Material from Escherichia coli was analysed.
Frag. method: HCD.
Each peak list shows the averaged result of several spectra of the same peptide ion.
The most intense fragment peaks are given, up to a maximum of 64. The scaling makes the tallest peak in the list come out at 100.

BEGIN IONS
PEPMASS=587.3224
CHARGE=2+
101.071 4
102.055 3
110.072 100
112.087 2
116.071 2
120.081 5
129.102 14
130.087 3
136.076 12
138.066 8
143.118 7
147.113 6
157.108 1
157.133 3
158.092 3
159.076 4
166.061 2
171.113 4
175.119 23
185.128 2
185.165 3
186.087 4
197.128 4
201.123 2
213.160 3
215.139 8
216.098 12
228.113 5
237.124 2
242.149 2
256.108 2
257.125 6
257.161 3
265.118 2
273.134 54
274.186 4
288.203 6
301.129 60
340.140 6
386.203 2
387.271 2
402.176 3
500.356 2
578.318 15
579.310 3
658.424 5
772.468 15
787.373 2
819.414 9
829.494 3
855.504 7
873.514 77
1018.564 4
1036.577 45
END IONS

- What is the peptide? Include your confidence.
  HYTNASLLVR, secure, 99%

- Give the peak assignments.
  110.072 is immonium H, 112.087 is immonium R-NH3, 136.076 is immonium Y, 157.108 is y1-H2O, 158.092 is y1-NH3, 159.076 is internal-AS, 175.119 is y1, 185.165 is internal-LV-CO, 186.087 is internal-NA, 201.123 is internal-SL, 213.160 is internal-LV, 216.098 is internal-TN, 237.124 is internal-YT-CO, 257.161 is y2-NH3, 265.118 is internal-YT, 273.134 is a2, 274.186 is y2, 301.129 is b2, 386.203 is internal-NASL, 387.271 is y3, 402.176 is b3, 500.356 is y4, 578.318 is parent-H2O++, 658.424 is y6, 772.468 is y7, 787.373 is b7, 855.504 is y8-H2O, 873.514 is y8, 1018.564 is y9-H2O, 1036.577 is y9

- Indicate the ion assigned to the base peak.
  Ion: immonium H. m/z: 110.072. Corresponds to the immonium ion of histidine.

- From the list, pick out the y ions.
  y1, y2, y3, y4, y6, y7, y8 and y9.

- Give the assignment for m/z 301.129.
  At m/z 301.129: b2, corresponding to the first 2 residues (HY), charge 1+.

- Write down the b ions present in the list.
  b2, b3 and b7.